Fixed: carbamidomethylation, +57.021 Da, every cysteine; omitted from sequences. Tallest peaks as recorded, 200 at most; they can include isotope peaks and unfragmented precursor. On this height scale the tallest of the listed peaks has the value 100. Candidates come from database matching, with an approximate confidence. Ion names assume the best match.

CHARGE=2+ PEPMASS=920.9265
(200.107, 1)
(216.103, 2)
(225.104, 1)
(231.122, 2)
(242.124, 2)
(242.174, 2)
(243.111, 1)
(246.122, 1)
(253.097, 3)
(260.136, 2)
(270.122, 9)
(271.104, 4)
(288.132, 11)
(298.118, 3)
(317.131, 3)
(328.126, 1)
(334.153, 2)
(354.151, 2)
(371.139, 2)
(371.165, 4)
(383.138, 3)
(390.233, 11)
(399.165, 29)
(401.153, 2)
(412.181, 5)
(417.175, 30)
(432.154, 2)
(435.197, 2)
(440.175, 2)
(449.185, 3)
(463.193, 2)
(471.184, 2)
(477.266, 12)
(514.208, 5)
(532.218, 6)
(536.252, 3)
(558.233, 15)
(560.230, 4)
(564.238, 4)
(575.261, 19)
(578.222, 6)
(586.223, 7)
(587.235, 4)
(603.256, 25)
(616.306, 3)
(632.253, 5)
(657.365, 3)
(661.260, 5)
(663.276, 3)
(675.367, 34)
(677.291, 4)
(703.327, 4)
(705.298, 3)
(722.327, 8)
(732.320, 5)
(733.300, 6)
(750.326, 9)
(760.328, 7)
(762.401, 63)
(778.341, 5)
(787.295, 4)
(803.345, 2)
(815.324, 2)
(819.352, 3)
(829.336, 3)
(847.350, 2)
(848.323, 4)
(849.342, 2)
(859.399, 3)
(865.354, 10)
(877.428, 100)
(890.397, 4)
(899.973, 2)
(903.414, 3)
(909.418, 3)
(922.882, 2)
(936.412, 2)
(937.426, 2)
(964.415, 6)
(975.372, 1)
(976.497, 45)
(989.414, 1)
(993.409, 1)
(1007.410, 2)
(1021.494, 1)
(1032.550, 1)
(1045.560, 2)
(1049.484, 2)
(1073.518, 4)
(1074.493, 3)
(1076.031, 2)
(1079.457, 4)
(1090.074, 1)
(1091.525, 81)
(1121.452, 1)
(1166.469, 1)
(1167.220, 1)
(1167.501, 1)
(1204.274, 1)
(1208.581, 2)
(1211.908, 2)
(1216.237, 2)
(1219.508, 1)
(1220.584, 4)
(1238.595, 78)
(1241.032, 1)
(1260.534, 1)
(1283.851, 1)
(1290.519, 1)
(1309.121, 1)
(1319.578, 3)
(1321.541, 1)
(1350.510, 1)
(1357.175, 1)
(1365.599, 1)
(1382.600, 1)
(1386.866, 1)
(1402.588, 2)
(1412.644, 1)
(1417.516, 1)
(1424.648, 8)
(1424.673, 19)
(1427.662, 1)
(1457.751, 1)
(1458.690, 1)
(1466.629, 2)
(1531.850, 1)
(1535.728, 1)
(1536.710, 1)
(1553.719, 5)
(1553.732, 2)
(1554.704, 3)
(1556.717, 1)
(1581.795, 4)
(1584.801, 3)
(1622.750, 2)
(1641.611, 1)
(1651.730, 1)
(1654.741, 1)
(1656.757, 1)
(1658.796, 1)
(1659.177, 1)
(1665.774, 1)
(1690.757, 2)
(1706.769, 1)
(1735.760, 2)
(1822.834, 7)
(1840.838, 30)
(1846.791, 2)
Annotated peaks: 390.233 y4+, 477.266 y5+, 675.367 y7+, 762.401 y8+, 877.428 y9+, 976.497 y10+, 1091.525 y11+, 1238.595 y12+, 1424.673 y13+, 1553.719 y14+, 1654.741 y15+, 288.132 b2+, 417.175 b3+, 603.256 b4+, 750.326 b5+, 865.354 b6+, 964.415 b7+, 1079.457 b8+, 1166.469 b9+, 657.365 y7-H2O+, 1073.518 y11-H2O+, 1074.493 y11-NH3+, 1220.584 y12-H2O+, 270.122 b2-H2O+, 399.165 b3-H2O+, 732.320 b5-H2O+, 847.350 b6-H2O+, 260.136 a2+, 575.261 a4+, 722.327 a5+, 1840.838 precursor+, 334.153 int(WF), 449.185 int(WFD), 578.222 int(EWFD)
Call: WTEWFDVDSPTSGSVK - very strong, 99%
Modifications: none
Calculated mass: 1839.8315 Da
Mass error: +3.7 ppm
Intensity explained: 71%
Bonds covered: 11 of 15
Taxon: Mus musculus
Residues the ladder does not order: P10-T11, G13-K16

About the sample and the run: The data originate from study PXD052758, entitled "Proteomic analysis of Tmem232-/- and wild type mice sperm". The sample material stems from Mus musculus. Recorded for this sample: material: sperm from caudal epididymis; time: 8 weeks old; multiplexed genotypes: Tmem232 knockout and wild type. Protease used: trypsin. Analysis was carried out on timsTOF Pro. The software merged each recognised isotope cluster into one peak at charge 1.